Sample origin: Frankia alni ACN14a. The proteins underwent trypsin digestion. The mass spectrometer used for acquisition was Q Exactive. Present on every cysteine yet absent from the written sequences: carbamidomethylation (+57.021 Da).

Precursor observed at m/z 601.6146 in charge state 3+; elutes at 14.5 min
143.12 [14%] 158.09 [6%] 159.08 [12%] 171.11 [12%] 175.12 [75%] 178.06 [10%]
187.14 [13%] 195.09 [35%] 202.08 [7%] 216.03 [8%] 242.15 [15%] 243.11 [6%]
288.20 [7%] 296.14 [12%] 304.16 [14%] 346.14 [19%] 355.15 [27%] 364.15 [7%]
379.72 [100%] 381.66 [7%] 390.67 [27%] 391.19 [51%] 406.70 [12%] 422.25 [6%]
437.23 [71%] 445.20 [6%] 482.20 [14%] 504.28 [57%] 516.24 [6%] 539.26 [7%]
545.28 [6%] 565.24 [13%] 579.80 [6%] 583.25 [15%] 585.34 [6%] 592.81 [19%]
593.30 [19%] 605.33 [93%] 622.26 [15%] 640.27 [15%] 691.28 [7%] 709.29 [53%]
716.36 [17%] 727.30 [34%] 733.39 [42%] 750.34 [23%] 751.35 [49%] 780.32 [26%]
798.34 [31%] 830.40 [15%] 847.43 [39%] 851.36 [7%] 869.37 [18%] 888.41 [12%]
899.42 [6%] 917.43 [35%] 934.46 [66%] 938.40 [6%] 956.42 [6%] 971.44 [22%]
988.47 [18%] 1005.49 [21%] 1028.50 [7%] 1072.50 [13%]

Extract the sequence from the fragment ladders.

For precursor m/z 601.6146 and charge 3+: neutral mass 1801.822 Da.

y-ion ladder, read starting at the C-terminus, from H2O plus a proton (19.018):
y1 175.12: +156.10 = R
y2 304.16: +129.04 = E
y3 391.19: +87.03 = S
y4 504.28: +113.09 = L/I
y5 605.33: +101.05 = T
y6 733.39: +128.06 = Q
y7 847.43: +114.04 = N
y8 934.46: +87.03 = S
y9 1005.49: +71.03 = A
Subtract the last y ion from the whole peptide (MH+): 797.34 = an unread stretch

b series, read from the N-terminus, beginning at a proton (1.007):
b2 195.09: +194.08 = maybe G + H; order not shown
b3 296.14: +101.05 = T
b ion 482.20: +186.06 = maybe W, or A + D, or E + G; order not shown
b ion 583.25: +101.05 = T
b ion 640.27: +57.02 = G
b ion 727.30: +87.03 = S
b ion 798.34: +71.04 = A
b ion 869.37: +71.03 = A

These singly charged ions give only part of the sequence: {194.08}T{186.06}TGSAASNQTLSER. Each L may be isoleucine.

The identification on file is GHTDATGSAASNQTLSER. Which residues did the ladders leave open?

- GH: calculated 194.080, observed 194.08
- DA: calculated 186.064, observed 186.06
Whole peptide: calculated 1801.819 Da, measured 1801.822.

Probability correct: 0.99
Peaks accounted for:
- y1-NH3, 158.09
- int. TG, 159.08
- y1, 175.12
- b2, 195.09
- int. SN, 202.08
- int. NQ, 243.11
- b3, 296.14
- y2, 304.16
- b8-H2O²⁺, 355.15
- b8²⁺, 364.15
- b9-H2O²⁺, 390.67
- y3, 391.19
- b5, 482.20
- y4, 504.28
- b6-H2O, 565.24
- b6, 583.25
- y5, 605.33
- b7-H2O, 622.26
- b7, 640.27
- b8-H2O, 709.29
- y6-NH3, 716.36
- b8, 727.30
- y6, 733.39
- b16²⁺, 750.34
- b9-H2O, 780.32
- b9, 798.34
- y7-NH3, 830.40
- y7, 847.43
- b10-H2O, 851.36
- b10, 869.37
- y8-NH3, 917.43
- y8, 934.46
- b11-H2O, 938.40
- y9-NH3, 988.47
- y9, 1005.49